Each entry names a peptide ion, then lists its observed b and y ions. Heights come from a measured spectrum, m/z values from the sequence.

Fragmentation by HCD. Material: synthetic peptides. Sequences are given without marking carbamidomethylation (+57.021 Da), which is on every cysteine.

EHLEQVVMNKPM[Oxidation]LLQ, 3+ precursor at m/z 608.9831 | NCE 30
147.076: 100 = y1
260.160: 22 = y2
267.109: 25 = b2
319.151: 9 = b5²⁺
368.685: 8 = b6²⁺
373.245: 1 = y3
380.193: 20 = b3
418.219: 6 = b7²⁺
483.739: 1 = b8²⁺
495.759: 2 = y8²⁺
509.235: 17 = b4
545.293: 1 = y9²⁺
604.808: 1 = b10²⁺
617.333: 21 = y5
637.294: 60 = b5
653.335: 2 = b11²⁺
726.852: 12 = b12²⁺
736.362: 99 = b6
745.428: 8 = y6
783.394: 13 = b13²⁺
835.431: 37 = b7
839.936: 7 = b14²⁺
859.471: 21 = y7
966.471: 7 = b8
990.511: 30 = y8
1080.514: 6 = b9
1089.579: 6 = y9
1208.609: 2 = b10

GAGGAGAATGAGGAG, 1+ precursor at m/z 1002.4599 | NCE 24
147.076: 3 = y2
314.146: 7 = b5
332.156: 4 = y5
371.167: 3 = b6
389.178: 8 = y6
442.204: 15 = b7
490.226: 85 = y7
513.242: 44 = b8
561.263: 71 = y8
614.289: 72 = b9
632.300: 13 = y9
671.311: 35 = b10
689.321: 40 = y10
742.348: 90 = b11
760.358: 12 = y11
799.369: 52 = b12
817.380: 13 = y12
856.391: 49 = b13
874.401: 46 = y13
927.428: 100 = b14

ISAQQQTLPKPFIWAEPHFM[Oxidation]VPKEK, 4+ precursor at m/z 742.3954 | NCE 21
147.113: 5 = y1
201.123: 62 = b2
400.219: 16 = b4
528.278: 6 = b5
564.797: 79 = y9²⁺
624.655: 11 = y15³⁺
629.318: 5 = y10²⁺
656.336: 6 = b6
699.705: 40 = y17³⁺
737.399: 28 = y18³⁺
757.384: 9 = b7
771.082: 14 = y19³⁺
813.768: 27 = y20³⁺
856.454: 42 = y21³⁺
870.468: 18 = b8
919.994: 19 = b16²⁺
922.819: 100 = y23³⁺
936.479: 28 = y15²⁺
951.830: 96 = y24³⁺
1000.527: 8 = y16²⁺
1049.053: 9 = y17²⁺
1257.630: 6 = y10

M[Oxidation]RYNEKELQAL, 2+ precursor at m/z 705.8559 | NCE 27
132.102: 9 = y1
203.139: 8 = y2
304.144: 9 = b2
331.198: 20 = y3
419.697: 7 = b6²⁺
444.282: 8 = y4
484.219: 22 = b7²⁺
540.761: 24 = b8²⁺
581.250: 17 = b4
604.790: 81 = b9²⁺
640.309: 100 = b10²⁺
710.293: 41 = b5
838.388: 22 = b6
967.430: 42 = b7
1080.514: 40 = b8